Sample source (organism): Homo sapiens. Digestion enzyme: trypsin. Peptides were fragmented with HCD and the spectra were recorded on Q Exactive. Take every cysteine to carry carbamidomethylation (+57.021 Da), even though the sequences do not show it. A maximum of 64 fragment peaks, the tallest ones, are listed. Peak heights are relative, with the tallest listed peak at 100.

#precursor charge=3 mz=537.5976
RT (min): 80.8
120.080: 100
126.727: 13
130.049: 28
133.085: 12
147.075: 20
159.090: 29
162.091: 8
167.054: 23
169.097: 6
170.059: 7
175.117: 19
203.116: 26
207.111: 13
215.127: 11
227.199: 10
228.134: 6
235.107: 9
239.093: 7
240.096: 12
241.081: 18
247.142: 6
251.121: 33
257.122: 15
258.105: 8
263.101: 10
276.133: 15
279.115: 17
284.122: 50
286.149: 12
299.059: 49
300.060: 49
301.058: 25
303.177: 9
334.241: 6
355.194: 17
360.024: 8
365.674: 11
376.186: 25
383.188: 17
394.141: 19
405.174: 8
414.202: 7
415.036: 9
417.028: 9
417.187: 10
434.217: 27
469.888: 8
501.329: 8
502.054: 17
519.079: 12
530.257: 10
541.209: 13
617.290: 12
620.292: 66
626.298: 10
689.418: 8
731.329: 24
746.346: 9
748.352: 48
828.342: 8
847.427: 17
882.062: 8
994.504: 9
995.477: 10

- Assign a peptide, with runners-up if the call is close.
  FSPADVFVQWMQR [99%]

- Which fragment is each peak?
  175.117	y1
303.177	y2
434.217	y3
620.292	y4
748.352	y5
847.427	y6
994.504	y7
235.107	b2
617.290	b6
286.149	y2-NH3
417.187	y3-NH3
731.329	y5-NH3
746.346	b7-H2O
207.111	a2
284.122	int(PAD)
383.188	int(PADV)
530.257	int(PADVF)
120.080	imm. F
159.090	imm. W

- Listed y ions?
  y1, y2, y3, y4, y5, y6 and y7.

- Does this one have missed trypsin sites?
  Missed sites: 0.

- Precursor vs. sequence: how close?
  m/z calculated: 537.5977. Resulting error: -0.1 ppm.

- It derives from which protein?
  Immunoglobulin heavy constant mu (IGHM, P01871), residues 356 to 368; it is shared, with other genes numbering 1.